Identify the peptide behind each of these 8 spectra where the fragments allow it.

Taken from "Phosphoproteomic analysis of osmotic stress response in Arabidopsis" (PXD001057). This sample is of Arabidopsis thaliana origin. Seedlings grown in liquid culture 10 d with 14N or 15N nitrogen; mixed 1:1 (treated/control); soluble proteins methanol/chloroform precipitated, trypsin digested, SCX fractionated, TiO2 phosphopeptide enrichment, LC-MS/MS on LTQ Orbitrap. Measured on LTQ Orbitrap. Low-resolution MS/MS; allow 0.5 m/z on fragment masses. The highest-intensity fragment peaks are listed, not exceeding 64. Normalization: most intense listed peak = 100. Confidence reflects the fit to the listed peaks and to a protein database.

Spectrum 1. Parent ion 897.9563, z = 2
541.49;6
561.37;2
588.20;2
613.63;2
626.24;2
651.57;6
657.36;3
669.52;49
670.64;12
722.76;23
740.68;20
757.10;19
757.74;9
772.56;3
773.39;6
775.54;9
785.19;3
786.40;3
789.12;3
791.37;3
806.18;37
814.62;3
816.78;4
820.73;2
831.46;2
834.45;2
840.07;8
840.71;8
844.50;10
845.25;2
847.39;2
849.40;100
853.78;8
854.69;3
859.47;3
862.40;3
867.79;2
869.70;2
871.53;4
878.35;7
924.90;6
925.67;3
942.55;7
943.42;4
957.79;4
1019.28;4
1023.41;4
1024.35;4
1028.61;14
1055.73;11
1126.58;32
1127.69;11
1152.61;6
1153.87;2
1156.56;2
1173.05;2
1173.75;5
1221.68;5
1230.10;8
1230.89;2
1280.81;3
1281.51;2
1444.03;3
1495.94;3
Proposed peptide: S(ph)PSYKEVALAPPGSIAK
Estimated confidence: 70%
Other possibilities: SPS(ph)YKEVALAPPGSIAK, probability 30%
Same sequence; the site is what is uncertain.
From protein: Protein REDUCED CHLOROPLAST COVERAGE 1 (REC1, F4HS99)
Fragment ions (first sequence):
| m/z | ion |
|---|---|
| 651.57 | y7-H2O |
| 669.52 | y7 |
| 670.64 | y7 iso1 |
| 722.76 | y14²⁺ |
| 740.68 | y8 |
| 757.10 | y15-H2O²⁺ |
| 772.56 | b6 |
| 773.39 | b7-H3PO4 |
| 814.62 | y16²⁺ |
| 844.50 | b8-H3PO4 |
| 849.40 | parent-H3PO4²⁺ |
| 853.78 | y9 |
| 871.53 | b7 |
| 942.55 | b8 |
| 943.42 | b8 iso1 |
| 957.79 | b9-H3PO4 |
| 1028.61 | b10-H3PO4 |
| 1055.73 | b9 |
| 1126.58 | b10 |
| 1127.69 | b10 iso1 |
| 1280.81 | y13 |
| 1444.03 | y14 |

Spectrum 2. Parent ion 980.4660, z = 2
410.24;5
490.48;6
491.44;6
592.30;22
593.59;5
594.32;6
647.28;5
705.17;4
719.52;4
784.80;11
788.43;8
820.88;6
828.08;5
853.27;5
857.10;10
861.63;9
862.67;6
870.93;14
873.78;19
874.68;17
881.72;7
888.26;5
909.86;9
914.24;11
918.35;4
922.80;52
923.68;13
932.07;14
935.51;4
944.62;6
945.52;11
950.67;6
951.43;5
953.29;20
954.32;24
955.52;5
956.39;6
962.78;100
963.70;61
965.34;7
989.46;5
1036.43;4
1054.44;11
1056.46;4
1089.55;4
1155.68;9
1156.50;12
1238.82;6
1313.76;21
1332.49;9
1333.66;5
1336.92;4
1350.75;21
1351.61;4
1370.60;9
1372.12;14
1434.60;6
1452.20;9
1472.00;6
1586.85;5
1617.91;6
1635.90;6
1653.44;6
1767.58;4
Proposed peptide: none found

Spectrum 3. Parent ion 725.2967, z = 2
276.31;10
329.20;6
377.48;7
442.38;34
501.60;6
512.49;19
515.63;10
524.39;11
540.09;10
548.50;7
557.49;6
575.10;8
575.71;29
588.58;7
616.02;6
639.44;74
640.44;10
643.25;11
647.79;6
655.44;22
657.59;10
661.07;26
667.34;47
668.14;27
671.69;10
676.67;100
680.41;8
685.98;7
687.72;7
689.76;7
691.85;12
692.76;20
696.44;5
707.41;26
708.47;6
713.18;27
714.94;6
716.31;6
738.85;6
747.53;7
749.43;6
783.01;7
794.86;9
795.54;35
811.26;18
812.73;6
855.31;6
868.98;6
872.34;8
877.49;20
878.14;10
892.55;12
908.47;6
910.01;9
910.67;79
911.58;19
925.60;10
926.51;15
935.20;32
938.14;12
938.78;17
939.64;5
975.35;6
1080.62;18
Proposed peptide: SDS(ph)GIN(deam)GVDFTEK
Estimated confidence: 50%
Other possibilities: S(ph)DSGIN(deam)GVDFTEK, probability 50%
Same sequence; the site is what is uncertain.
From protein: Probable galactinol--sucrose galactosyltransferase 5 (RFS5, Q9FND9)
Fragment ions (first sequence):
| m/z | ion |
|---|---|
| 276.31 | y2 |
| 329.20 | b4-H3PO4 |
| 377.48 | y3 |
| 442.38 | b5-H3PO4 |
| 512.49 | y9²⁺ or a5 |
| 524.39 | y4 |
| 540.09 | b5 |
| 557.49 | b6-H3PO4 |
| 639.44 | y5 |
| 640.44 | y5 iso1 |
| 655.44 | b6 |
| 676.67 | parent-H3PO4²⁺ |
| 795.54 | y7 |
| 811.26 | b8 |
| 892.55 | y8-H2O |
| 908.47 | b9-H2O |
| 910.67 | y8 |
| 911.58 | y8 iso1 |
| 926.51 | b9 |
| 975.35 | b10-H3PO4 |
| 1080.62 | y10 |

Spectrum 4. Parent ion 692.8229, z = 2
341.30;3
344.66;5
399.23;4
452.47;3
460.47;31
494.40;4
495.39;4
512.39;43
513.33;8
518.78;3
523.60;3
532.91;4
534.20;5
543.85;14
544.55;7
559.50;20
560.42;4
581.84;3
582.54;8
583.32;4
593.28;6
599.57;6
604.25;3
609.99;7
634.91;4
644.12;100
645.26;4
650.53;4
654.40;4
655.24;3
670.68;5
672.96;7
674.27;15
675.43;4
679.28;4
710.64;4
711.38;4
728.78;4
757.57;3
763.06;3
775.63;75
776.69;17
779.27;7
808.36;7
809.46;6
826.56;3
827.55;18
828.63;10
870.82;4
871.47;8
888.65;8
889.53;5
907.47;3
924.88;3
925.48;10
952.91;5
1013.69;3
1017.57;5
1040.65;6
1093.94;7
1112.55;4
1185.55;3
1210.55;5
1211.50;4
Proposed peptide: SLS(ph)EISEVDAVR
Estimated confidence: 70%
Other possibilities: S(ph)LSEISEVDAVR, probability 30%
Same sequence; the site is what is uncertain.
Fragment ions (first sequence):
| m/z | ion |
|---|---|
| 399.23 | b4-H3PO4 |
| 460.47 | y4 |
| 512.39 | b5-H3PO4 |
| 513.33 | b5-H3PO4 iso1 |
| 543.85 | y10-H3PO4²⁺ |
| 559.50 | y5 |
| 560.42 | y5 iso1 |
| 582.54 | a5 |
| 599.57 | b6-H3PO4 |
| 644.12 | parent-H3PO4²⁺ |
| 757.57 | y7-H2O |
| 775.63 | y7 |
| 776.69 | y7 iso1 |
| 826.56 | b7 |
| 827.55 | b8-H3PO4 |
| 828.63 | b8-H3PO4 iso1 |
| 888.65 | y8 |
| 889.53 | y8 iso1 |
| 907.47 | b8-H2O |
| 925.48 | b8 |
| 1013.69 | b10-H3PO4 |
| 1017.57 | y9 |
| 1040.65 | b9 |
| 1112.55 | b11-H3PO4 |
| 1210.55 | b11 |
| 1211.50 | b11 iso1 |

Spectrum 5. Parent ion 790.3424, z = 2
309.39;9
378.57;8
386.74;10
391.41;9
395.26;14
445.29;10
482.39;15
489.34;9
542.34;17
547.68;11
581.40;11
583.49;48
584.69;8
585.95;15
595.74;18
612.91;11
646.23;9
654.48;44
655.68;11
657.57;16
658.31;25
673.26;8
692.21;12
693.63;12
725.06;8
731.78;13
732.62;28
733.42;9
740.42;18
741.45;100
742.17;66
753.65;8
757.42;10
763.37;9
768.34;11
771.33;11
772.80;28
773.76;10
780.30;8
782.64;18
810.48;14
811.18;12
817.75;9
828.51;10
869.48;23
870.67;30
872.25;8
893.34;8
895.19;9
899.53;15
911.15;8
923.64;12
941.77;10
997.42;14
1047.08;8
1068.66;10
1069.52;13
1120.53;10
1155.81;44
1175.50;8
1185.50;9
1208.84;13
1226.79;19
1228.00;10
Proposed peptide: S(ph)VSASQASGAATSGYR
Estimated confidence: 85%
Other possibilities: SVS(ph)ASQASGAATSGYR, probability 10%
Same sequence; the site is what is uncertain.
Chemical formula: C60H99N20O28P
Precursor error: +1.7 ppm
Bonds covered: 10 of 15
From protein: Protein TONNEAU 1b (TON1B, Q9FQ24)
Fragment ions (first sequence):
| m/z | ion |
|---|---|
| 378.57 | y3-NH3 |
| 395.26 | y3 |
| 482.39 | y4 |
| 542.34 | b6-H3PO4 |
| 583.49 | y5 |
| 584.69 | y5 iso1 |
| 654.48 | y6 |
| 655.68 | y6 iso1 |
| 657.57 | y14²⁺ |
| 741.45 | parent-H3PO4²⁺ |
| 757.42 | b9-H3PO4 |
| 782.64 | y8 |
| 828.51 | b10-H3PO4 |
| 869.48 | y9 |
| 899.53 | b11-H3PO4 |
| 997.42 | b11 |
| 1068.66 | y11 |
| 1155.81 | y12 |
| 1185.50 | b13 |
| 1226.79 | y13 |

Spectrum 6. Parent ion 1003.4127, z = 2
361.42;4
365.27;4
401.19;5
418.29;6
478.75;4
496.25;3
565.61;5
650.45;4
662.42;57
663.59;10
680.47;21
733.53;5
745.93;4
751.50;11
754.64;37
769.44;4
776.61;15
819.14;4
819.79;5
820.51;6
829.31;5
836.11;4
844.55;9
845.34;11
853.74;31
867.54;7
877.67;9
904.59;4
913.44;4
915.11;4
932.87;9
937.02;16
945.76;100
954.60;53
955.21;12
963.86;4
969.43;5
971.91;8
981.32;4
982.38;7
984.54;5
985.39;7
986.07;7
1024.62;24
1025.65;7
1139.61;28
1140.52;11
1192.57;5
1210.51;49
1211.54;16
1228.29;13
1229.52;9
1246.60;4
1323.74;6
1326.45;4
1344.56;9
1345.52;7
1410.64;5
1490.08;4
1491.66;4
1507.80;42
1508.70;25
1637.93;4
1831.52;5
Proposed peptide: TTS(ph)EPSLADM(ox)TNPFGGER
Estimated confidence: 35%
Other possibilities: TT(ph)SEPSLADM(ox)TNPFGGER, probability 30%; T(ph)TSEPSLADM(ox)TNPFGGER, probability 30%
Same sequence; the site is what is uncertain.
From protein: SNAP25 homologous protein SNAP33 (SNAP33, Q9S7P9)
Fragment ions (first sequence):
| m/z | ion |
|---|---|
| 361.42 | y3 |
| 418.29 | y4 |
| 662.42 | y6 |
| 663.59 | y6 iso1 |
| 754.64 | y14²⁺ |
| 769.44 | b8-H3PO4 |
| 776.61 | y7 |
| 819.14 | y15²⁺ |
| 853.74 | y16-H3PO4²⁺ |
| 867.54 | b8 |
| 877.67 | y8 |
| 954.60 | parent-H3PO4²⁺ |
| 982.38 | b9 |
| 1024.62 | y9 |
| 1025.65 | y9 iso1 |
| 1139.61 | y10 |
| 1140.52 | y10 iso1 |
| 1192.57 | y11-H2O |
| 1210.51 | y11 |
| 1211.54 | y11 iso1 |
| 1246.60 | b12-H3PO4 |
| 1323.74 | y12 |
| 1344.56 | b12 |
| 1345.52 | b12 iso1 |
| 1410.64 | y13 |
| 1507.80 | y14 |
| 1508.70 | y14 iso1 |

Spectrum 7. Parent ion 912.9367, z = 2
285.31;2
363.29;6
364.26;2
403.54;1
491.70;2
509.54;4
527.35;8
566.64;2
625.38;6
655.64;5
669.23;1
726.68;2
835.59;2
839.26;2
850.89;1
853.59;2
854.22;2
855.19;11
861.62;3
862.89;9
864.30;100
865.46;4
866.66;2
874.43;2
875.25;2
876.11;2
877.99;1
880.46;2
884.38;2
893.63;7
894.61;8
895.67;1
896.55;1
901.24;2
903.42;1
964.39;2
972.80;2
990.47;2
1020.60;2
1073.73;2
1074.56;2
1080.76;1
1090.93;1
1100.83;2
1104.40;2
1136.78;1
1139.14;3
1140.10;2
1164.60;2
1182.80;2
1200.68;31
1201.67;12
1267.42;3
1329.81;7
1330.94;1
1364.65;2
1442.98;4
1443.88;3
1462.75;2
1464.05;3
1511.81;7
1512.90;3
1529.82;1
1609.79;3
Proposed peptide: SKS(ph)LEPLEAEQAVSEK
Estimated confidence: 50%
Other possibilities: S(ph)KSLEPLEAEQAVSEK, probability 45%
Same sequence; the site is what is uncertain.
Fragment ions (first sequence):
| m/z | ion |
|---|---|
| 285.31 | b3-H3PO4 |
| 363.29 | y3 |
| 364.26 | y3 iso1 |
| 527.35 | b5-H3PO4 |
| 625.38 | b5 |
| 835.59 | b7 |
| 861.62 | y8 |
| 864.30 | parent-H3PO4²⁺ |
| 1164.60 | b10 |
| 1200.68 | y11 |
| 1201.67 | y11 iso1 |
| 1329.81 | y12 |
| 1330.94 | y12 iso1 |
| 1442.98 | y13 |
| 1443.88 | y13 iso1 |
| 1462.75 | b13 |
| 1511.81 | y14-H3PO4 |
| 1512.90 | y14-H3PO4 iso1 |
| 1609.79 | y14 |

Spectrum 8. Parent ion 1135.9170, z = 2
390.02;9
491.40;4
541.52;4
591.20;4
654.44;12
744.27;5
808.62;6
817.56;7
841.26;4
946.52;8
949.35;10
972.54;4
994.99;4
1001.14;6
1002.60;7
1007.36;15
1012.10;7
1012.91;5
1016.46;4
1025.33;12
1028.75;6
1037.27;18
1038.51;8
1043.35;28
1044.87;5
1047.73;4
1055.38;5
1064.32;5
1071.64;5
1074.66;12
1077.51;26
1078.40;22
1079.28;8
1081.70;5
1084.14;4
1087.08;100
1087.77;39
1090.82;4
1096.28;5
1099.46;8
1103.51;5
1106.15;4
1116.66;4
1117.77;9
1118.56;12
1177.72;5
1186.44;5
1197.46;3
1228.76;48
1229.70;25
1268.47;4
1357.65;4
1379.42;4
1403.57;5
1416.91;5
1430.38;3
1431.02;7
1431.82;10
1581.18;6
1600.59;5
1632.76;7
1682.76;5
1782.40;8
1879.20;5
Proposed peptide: S(ph)GPDSDSDSDGPQEYYTGGEK
Estimated confidence: 55%
Other possibilities: SGPDS(ph)DSDSDGPQEYYTGGEK, probability 30%; SGPDSDS(ph)DSDGPQEYYTGGEK, probability 10%
Same sequence; the site is what is uncertain.
From protein: Plant UBX domain-containing protein 4 (PUX4, Q8RWU7)
Fragment ions (first sequence):
| m/z | ion |
|---|---|
| 491.40 | y5 |
| 654.44 | y6 |
| 817.56 | y7 |
| 841.26 | b8 |
| 946.52 | y8 |
| 1002.60 | b11-H3PO4 |
| 1025.33 | b10-H2O |
| 1043.35 | b10 |
| 1074.66 | y9 |
| 1087.08 | parent-H3PO4²⁺ |
| 1099.46 | b12-H3PO4 |
| 1197.46 | b12 |
| 1228.76 | y11 |
| 1229.70 | y11 iso1 |
| 1600.59 | b15-NH3 |
| 1632.76 | y15 |
| 1682.76 | b16-H3PO4 |